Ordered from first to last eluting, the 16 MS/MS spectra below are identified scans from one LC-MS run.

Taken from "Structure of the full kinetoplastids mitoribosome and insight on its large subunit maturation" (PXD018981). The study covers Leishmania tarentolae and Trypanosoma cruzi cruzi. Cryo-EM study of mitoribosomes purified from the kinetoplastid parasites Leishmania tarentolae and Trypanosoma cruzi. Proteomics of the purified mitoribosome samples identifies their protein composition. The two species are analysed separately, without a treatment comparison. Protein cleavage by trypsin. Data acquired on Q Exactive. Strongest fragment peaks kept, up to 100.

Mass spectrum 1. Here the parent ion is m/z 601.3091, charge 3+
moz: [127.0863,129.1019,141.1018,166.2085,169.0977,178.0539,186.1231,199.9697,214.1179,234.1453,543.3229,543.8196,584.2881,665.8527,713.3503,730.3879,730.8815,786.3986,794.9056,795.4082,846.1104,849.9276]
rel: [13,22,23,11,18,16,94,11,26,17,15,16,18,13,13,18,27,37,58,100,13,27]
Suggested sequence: NVEENMPHRPKVHSK
Confidence: fairly confident, 90%
Mods: none; Calculated mass: 1800.9053 Da; Bonds covered: 5 of 14; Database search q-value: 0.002; Neutral mass: 1800.905 Da; Stretches of unproven order: N1-V2, N5-M6, P7-H13, S14-K15
Matched peaks:
ion	m/z
y1-H2O	129.1019
a2	186.1231
b2	214.1179
y2	234.1453
y9++	543.3229
y9++ isotope	543.8196
y11++	665.8527
y12++	730.3879
y13-NH3++	786.3986
y13++	794.9056
y13++ isotope	795.4082

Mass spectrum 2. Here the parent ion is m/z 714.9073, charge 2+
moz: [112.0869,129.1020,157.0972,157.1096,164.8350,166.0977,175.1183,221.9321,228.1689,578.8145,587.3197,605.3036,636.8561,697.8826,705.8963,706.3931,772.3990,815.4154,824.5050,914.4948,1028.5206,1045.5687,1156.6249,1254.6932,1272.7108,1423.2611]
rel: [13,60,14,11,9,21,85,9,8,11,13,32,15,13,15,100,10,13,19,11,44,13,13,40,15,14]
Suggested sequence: GVVKNVARPFGER
Confidence: fairly confident, 90%
Mods: none; Calculated mass: 1427.7997 Da; Bonds covered: 4 of 12; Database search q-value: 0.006; Neutral mass: 1427.800 Da; Stretches of unproven order: G1-V2, K4-R8, P9-E12
Matched peaks:
ion	m/z
Imm-R-NH3	112.0869
a2	129.1020
b2	157.0972
y1-H2O	157.1096
y1	175.1183
a3	228.1689
y10-NH3++	578.8145
y10++	587.3197
y5	605.3036
y11++	636.8561
precursor-H2O++	705.8963
precursor-NH3++	706.3931
y7-NH3	815.4154
b8	824.5050
y8-NH3	914.4948
y9-NH3	1028.5206
y10-NH3	1156.6249
b12	1254.6932
y11	1272.7108

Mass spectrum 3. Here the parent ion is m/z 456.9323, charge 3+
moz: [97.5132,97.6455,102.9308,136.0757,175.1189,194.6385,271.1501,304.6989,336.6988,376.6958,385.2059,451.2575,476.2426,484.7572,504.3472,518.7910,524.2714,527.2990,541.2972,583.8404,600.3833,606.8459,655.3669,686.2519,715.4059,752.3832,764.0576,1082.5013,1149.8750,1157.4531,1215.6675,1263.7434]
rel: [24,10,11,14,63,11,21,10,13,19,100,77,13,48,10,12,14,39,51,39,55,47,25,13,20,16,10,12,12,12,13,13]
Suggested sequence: RNNRLDAQLLR
Confidence: confident, 99%
Mods: none; Calculated mass: 1367.7746 Da; Bonds covered: 7 of 10; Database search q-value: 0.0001; Neutral mass: 1367.775 Da; Stretches of unproven order: N3-R4, A7-Q8
Matched peaks:
ion	m/z
y1	175.1189
b2	271.1501
b6-NH3++	376.6958
b6++	385.2059
precursor-NH3+++	451.2575
b8-NH3++	476.2426
b8++	484.7572
b4-NH3	524.2714
b4	541.2972
y5	600.3833
y10++	606.8459
y6	715.4059
b6-NH3	752.3832

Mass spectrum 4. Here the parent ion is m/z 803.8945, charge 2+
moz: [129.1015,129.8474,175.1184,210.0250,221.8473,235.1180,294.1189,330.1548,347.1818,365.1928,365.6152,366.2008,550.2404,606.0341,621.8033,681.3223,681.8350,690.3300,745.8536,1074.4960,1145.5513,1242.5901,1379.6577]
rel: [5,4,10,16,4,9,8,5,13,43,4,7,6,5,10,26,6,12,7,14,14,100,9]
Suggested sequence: VQHPAGSNYFVMTR
Confidence: fairly confident, 90%
Mods: none; Calculated mass: 1605.7722 Da; Bonds covered: 5 of 13; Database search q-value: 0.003; Neutral mass: 1605.774 Da; Stretches of unproven order: V1-Q2, G6-T13
Matched peaks:
ion	m/z
y1	175.1184
internal HP	235.1180
b3-H2O	347.1818
b3	365.1928
y11++	621.8033
y12-H2O++	681.3223
y12++	690.3300
y13-NH3++	745.8536
y9	1074.4960
y10	1145.5513
y11	1242.5901
y12	1379.6577

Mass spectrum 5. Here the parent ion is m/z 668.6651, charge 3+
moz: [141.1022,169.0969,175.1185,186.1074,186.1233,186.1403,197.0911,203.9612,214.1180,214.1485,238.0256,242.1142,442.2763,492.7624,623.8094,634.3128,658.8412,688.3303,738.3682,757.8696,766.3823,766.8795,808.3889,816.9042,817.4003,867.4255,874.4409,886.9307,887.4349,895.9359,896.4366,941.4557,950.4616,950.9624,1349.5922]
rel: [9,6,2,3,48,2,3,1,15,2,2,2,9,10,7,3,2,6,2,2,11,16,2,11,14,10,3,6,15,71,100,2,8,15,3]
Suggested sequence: NVGTTGVEFDREQEPIGR
Confidence: confident, 99%
Mods: none; Calculated mass: 2002.9708 Da; Bonds covered: 10 of 17; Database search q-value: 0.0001; Neutral mass: 2002.973 Da; Stretches of unproven order: N1-V2, G6-V7, F9-D10, R11-E14, P15-I16
Matched peaks:
ion	m/z
y1	175.1185
a2	186.1233
b2-NH3	197.0911
b2	214.1180
y4	442.2763
y8++	492.7624
y10++	623.8094
y11++	688.3303
y13-NH3++	757.8696
y13++	766.3823
y13++ isotope	766.8795
y14-NH3++	808.3889
y14++	816.9042
y14++ isotope	817.4003
y15++	867.4255
b16++	886.9307
b9-H2O	887.4349
y16++	895.9359
y16++ isotope	896.4366

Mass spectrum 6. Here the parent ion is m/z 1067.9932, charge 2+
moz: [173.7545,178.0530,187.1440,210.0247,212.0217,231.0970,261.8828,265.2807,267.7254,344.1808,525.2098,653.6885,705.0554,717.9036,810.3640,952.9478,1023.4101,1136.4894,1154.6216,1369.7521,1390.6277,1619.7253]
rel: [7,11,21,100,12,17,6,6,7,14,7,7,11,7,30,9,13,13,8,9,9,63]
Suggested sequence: TEIATPEEKIYDDEYYR
Confidence: fairly confident, 90%
Mods: none; Calculated mass: 2133.9742 Da; Bonds covered: 5 of 16; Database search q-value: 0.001; Neutral mass: 2133.972 Da; Stretches of unproven order: T1-E2, A4-T5, P6-K9, Y11-R17
Matched peaks:
ion	m/z
b2	231.0970
b3	344.1808
y12++	810.3640
y15++	952.9478
y7	1023.4101
y8	1136.4894
y12	1619.7253

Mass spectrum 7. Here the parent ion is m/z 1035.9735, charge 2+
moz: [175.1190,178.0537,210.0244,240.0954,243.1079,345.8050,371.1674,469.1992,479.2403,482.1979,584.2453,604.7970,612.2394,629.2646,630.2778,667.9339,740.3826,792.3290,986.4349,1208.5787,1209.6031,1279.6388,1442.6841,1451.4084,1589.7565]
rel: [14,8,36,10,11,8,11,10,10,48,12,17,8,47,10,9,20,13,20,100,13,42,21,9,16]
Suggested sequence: (pyro)-QQNQFYAPENQPISMHR
Confidence: fairly confident, 90%
Mods: cyclisation to pyroglutamate on the N-terminus; Calculated mass: 2069.9378 Da; Bonds covered: 7 of 16; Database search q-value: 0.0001; Neutral mass: 2069.932 Da; Stretches of unproven order: Q1-Q2, N3-Q4, P8-Q11, P12-H16
Matched peaks:
ion	m/z
y1	175.1190
b2	240.0954
internal QN	243.1079
internal QNQ	371.1674
internal PENQ	469.1992
b4	482.1979
y10++	604.7970
b5-NH3	612.2394
b5	629.2646
y6	740.3826
b6	792.3290
y10	1208.5787
y11	1279.6388
y12	1442.6841
y13	1589.7565

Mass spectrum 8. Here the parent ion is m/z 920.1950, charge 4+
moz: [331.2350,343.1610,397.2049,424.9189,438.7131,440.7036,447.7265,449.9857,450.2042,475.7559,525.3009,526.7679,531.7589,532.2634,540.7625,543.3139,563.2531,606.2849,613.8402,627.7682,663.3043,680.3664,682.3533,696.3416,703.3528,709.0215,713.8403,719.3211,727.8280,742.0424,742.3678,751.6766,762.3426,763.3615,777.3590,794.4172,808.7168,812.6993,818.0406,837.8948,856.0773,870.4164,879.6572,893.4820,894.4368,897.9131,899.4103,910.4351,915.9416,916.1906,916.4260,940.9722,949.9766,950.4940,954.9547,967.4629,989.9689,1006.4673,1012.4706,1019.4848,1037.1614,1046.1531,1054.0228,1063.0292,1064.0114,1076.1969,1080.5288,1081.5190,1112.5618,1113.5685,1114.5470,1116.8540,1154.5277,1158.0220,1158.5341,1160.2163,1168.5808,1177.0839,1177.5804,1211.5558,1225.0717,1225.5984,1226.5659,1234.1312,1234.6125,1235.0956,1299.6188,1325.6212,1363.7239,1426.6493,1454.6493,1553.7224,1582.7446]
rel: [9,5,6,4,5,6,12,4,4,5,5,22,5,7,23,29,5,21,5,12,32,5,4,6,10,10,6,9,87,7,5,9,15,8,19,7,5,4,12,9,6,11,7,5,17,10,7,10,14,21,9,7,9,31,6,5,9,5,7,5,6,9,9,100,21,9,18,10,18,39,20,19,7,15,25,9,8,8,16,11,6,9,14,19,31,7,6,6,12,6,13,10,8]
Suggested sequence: SLHDRSPTWMNEVPETRYDHLYGVNHPDIAK
Confidence: confident, 99%
Mods: none; Calculated mass: 3676.7481 Da; Bonds covered: 18 of 30; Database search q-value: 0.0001; Neutral mass: 3676.751 Da; Stretches of unproven order: S1-S6, P14-E15, T16-D19, P27-D28, I29-K31
Matched peaks:
ion	m/z
y3	331.2350
internal NEV	343.1610
b7++	397.2049
b8-H2O++	438.7131
b8++	447.7265
y9++	475.7559
y5-H2O	525.3009
b9-H2O++	531.7589
b9++	540.7625
y5	543.3139
b10++	606.2849
y11++	613.8402
b11++	663.3043
y6	680.3664
y12++	682.3533
b6	696.3416
y18+++	709.0215
b12-NH3++	719.3211
b12++	727.8280
y19+++	742.0424
internal PETRYD	762.3426
b13++	777.3590
y7	794.4172
b20+++	818.0406
y8	893.4820
b8	894.4368
precursor-NH3++++	915.9416
precursor-NH3++++ isotope	916.1906
y16-H2O++	940.9722
y16++	949.9766
y9	950.4940
y18-H2O++	1054.0228
y18++	1063.0292
b9	1080.5288
y19++	1112.5618
y10	1113.5685
b19++	1158.0220
y20-NH3++	1168.5808
y20++	1177.0839
y20++ isotope	1177.5804
b10	1211.5558
y21-NH3++	1225.5984
b20++	1226.5659
y22++	1299.6188
b11	1325.6212
y12	1363.7239
a12	1426.6493
b12	1454.6493
b13	1553.7224

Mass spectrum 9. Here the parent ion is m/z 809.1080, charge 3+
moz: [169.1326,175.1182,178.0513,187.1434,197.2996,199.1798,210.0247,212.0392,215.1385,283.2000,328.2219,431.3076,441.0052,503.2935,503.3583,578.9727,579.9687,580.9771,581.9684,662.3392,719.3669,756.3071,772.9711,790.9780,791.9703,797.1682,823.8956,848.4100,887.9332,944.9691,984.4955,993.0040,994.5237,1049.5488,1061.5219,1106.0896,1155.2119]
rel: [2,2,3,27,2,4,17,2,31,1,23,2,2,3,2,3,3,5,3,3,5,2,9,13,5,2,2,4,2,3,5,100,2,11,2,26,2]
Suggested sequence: TILIPLQQREATGGVESELQSR
Confidence: fairly confident, 90%
Mods: none; Calculated mass: 2424.2973 Da; Bonds covered: 9 of 21; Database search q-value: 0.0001; Neutral mass: 2424.302 Da; Stretches of unproven order: T1-I2, P5-L6, Q7-T12, G13-V15, S17-E18, L19-S21
Matched peaks:
ion	m/z
y1	175.1182
a2	187.1434
b2	215.1385
b3	328.2219
y4	503.2935
y6	719.3669
y7	848.4100
y16++	887.9332
y18-NH3++	984.4955
y18++	993.0040
y19++	1049.5488
y10	1061.5219
y20++	1106.0896

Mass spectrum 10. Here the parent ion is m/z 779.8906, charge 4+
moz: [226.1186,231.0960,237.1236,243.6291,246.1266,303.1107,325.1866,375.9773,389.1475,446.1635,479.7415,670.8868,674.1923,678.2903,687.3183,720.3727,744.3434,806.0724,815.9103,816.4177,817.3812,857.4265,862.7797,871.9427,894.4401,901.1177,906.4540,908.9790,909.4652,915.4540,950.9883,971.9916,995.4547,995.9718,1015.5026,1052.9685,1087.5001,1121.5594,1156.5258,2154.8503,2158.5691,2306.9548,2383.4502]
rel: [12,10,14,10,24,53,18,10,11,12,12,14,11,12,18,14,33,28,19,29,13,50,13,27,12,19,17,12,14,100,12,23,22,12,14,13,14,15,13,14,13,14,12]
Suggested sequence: RAAC(cam)IDGITESISSAEDATAERAEARPLR
Confidence: fairly confident, 90%
Mods: carbamidomethylation on C4; Calculated mass: 3115.5316 Da; Bonds covered: 8 of 28; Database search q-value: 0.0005; Neutral mass: 3115.533 Da; Stretches of unproven order: R1-D6, S14-R29
Matched peaks:
ion	m/z
internal TE	231.0960
internal AAC(cam)	303.1107
internal C(cam)ID	389.1475
b9++	479.7415
b6	687.3183
y20+++	720.3727
b7	744.3434
b8	857.4265
y16++	871.9427
y17-H2O++	906.4540
y17++	915.4540
y18++	971.9916
y19++	1015.5026
b10	1087.5001
y21-H2O++	1121.5594
b11-H2O	1156.5258

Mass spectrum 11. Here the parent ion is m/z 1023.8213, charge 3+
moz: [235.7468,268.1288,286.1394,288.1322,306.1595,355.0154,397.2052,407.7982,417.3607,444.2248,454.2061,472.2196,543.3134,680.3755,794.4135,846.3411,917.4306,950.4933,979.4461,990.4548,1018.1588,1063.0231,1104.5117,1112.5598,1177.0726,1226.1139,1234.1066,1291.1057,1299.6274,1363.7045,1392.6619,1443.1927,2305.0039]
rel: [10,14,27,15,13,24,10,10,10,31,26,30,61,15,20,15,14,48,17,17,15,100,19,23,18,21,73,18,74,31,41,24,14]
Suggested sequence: SPTWMNEVPETRYDHLYGVNHPDIAK
Confidence: fairly confident, 90%
Mods: none; Calculated mass: 3068.4451 Da; Bonds covered: 12 of 25; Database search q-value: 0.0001; Neutral mass: 3068.442 Da; Stretches of unproven order: S1-P2, P9-D14, H15-Y17, G18-V19, P22-K26
Matched peaks:
ion	m/z
b3-H2O	268.1288
b3	286.1394
internal TW	288.1322
internal PDIA	397.2052
a4	444.2248
b4-H2O	454.2061
b4	472.2196
y5	543.3134
y6	680.3755
y7	794.4135
b7	846.3411
y9	950.4933
precursor-NH3+++	1018.1588
y18++	1063.0231
y19++	1112.5598
y20++	1177.0726
y21++	1234.1066
y22-NH3++	1291.1057
y22++	1299.6274
y12	1363.7045
y23++	1392.6619
y24++	1443.1927

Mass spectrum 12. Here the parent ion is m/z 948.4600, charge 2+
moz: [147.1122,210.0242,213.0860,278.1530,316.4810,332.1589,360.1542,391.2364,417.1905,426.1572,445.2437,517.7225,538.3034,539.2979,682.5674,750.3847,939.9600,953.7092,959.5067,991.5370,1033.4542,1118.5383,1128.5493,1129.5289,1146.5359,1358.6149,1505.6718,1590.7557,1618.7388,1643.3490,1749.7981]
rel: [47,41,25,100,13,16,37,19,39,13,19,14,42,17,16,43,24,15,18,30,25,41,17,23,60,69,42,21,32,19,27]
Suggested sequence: EMRPGYGQNLPDFIMK
Confidence: fairly confident, 90%
Mods: none; Calculated mass: 1894.9070 Da; Bonds covered: 7 of 15; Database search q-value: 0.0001; Neutral mass: 1894.905 Da; Stretches of unproven order: E1-R3, P4-N9, P11-D12
Matched peaks:
ion	m/z
y1	147.1122
internal PD	213.0860
y2	278.1530
internal PDF	360.1542
y3	391.2364
b3	417.1905
y4	538.3034
y6	750.3847
y8-H2O	959.5067
b9	1033.4542
a10	1118.5383
b10	1146.5359
b12	1358.6149
b13	1505.6718
b15	1749.7981

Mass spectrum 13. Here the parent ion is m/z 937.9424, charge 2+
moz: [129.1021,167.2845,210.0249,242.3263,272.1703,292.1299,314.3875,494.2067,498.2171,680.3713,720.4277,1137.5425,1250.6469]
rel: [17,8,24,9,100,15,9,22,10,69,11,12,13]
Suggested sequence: MAYQMIVDGADPPVDPR
Confidence: fairly confident, 90%
Mods: none; Calculated mass: 1873.8703 Da; Bonds covered: 5 of 16; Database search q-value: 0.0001; Neutral mass: 1873.870 Da; Stretches of unproven order: M1-Q4, V7-D11, P12-D15, P16-R17
Matched peaks:
ion	m/z
y2	272.1703
internal YQ	292.1299
b4	494.2067
y6	680.3713
y11	1137.5425
y12	1250.6469

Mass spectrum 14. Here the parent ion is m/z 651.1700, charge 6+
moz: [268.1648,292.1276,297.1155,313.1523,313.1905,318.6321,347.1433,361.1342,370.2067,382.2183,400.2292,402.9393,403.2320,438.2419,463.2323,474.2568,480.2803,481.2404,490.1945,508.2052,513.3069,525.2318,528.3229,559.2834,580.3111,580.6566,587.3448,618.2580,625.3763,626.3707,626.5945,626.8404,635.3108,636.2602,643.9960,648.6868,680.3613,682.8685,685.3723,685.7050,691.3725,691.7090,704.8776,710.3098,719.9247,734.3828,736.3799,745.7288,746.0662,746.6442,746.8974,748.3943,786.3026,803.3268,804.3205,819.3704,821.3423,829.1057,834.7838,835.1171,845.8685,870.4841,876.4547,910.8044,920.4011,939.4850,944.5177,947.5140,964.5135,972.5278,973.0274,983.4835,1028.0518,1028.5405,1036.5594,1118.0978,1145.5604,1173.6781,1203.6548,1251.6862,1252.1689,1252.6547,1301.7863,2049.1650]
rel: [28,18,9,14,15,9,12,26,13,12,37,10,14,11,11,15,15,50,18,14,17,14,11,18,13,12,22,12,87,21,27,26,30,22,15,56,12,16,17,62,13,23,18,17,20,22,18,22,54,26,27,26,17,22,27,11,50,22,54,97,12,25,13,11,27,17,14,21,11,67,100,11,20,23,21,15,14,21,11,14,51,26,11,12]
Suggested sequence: TGSDFQGQVPASPQPGLYQGFSDVHKLLANHPKPQR
Confidence: confident, 99%
Mods: none; Calculated mass: 3900.9660 Da; Bonds covered: 18 of 35; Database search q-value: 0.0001; Neutral mass: 3900.976 Da; Stretches of unproven order: T1-D4, G7-Q8, P10-Q14, P15-L17, G20-F21, S22-D23, A29-H31, P34-R36
Matched peaks:
ion	m/z
internal VPA	268.1648
internal YQ	292.1276
internal SPQ	313.1523
y5++	313.1905
b4	361.1342
y3-H2O	382.2183
y3	400.2292
y8++	474.2568
y12+++	480.2803
internal PASPQ	481.2404
b5-H2O	490.1945
b5	508.2052
y13+++	513.3069
y4	528.3229
internal PGLYQ	559.2834
y15+++	580.6566
y10++	587.3448
b6-H2O	618.2580
y5	625.3763
b6	636.2602
y17+++	648.6868
y18+++	691.3725
y18+++ isotope	691.7090
y12++	719.9247
y19+++	745.7288
y19+++ isotope	746.0662
b8-H2O	803.3268
b8-NH3	804.3205
b8	821.3423
y22+++	834.7838
y22+++ isotope	835.1171
y15++	870.4841
b9	920.4011
y8	947.5140
y17++	972.5278
y17++ isotope	973.0274
y18-NH3++	1028.0518
y18++	1036.5594
y19++	1118.0978
y10	1173.6781
y22++	1251.6862
y11	1301.7863

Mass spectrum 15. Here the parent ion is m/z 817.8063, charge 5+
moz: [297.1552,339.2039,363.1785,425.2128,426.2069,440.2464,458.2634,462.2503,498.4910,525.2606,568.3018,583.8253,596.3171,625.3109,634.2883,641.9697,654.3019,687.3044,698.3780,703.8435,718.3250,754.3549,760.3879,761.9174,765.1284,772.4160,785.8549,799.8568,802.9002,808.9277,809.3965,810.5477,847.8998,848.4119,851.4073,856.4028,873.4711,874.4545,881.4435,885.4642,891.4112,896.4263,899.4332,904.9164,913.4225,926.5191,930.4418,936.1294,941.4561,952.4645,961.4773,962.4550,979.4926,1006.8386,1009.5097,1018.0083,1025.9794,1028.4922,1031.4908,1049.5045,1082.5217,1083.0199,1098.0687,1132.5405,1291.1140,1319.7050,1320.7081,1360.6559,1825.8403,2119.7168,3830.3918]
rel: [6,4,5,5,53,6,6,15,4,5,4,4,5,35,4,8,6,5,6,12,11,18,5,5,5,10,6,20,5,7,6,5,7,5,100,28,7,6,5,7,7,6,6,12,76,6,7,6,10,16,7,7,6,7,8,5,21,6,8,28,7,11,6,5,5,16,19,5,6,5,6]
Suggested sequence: TTQHKWSHWDQYLNPQITQSVKDLTPTPEYVGMR
Confidence: fairly confident, 90%
Mods: none; Calculated mass: 4083.9901 Da; Bonds covered: 16 of 33; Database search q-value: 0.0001; Neutral mass: 4083.995 Da; Stretches of unproven order: T1-K5, W6-D10, P15-Q16, T18-D23, L24-T25, G32-R34
Matched peaks:
ion	m/z
internal PQI	339.2039
y3	363.1785
y7++	426.2069
internal KDLT	458.2634
y4	462.2503
y9++	525.2606
b5	596.3171
y5	625.3109
b10++	654.3019
b11++	718.3250
y6	754.3549
b12++	799.8568
b13-NH3++	847.8998
y7	851.4073
b13++	856.4028
b14-NH3++	904.9164
b14++	913.4225
b23+++	941.4561
y8	952.4645
y17++	961.4773
y18-NH3++	1009.5097
b16++	1025.9794
y9-H2O	1031.4908
y9	1049.5045
b17++	1082.5217
b17++ isotope	1083.0199
y10-H2O	1132.5405
y12-H2O	1360.6559
b14	1825.8403

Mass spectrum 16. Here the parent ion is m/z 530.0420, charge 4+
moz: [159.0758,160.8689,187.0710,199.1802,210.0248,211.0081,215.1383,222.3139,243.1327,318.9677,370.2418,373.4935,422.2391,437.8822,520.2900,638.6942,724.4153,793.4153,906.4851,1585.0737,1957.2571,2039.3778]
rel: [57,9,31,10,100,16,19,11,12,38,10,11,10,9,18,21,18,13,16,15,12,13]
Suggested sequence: DAELLQKVEGKLEELFGAK
Confidence: fairly confident, 90%
Mods: none; Calculated mass: 2116.1416 Da; Bonds covered: 5 of 18; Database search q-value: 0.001; Neutral mass: 2116.139 Da; Stretches of unproven order: D1-A2, E3-Q6, K7-K11, E13-L15, F16-K19
Matched peaks:
ion	m/z
a2	159.0758
b2	187.0710
internal LQK	370.2418
y4	422.2391
y13++	724.4153
y7	793.4153
y8	906.4851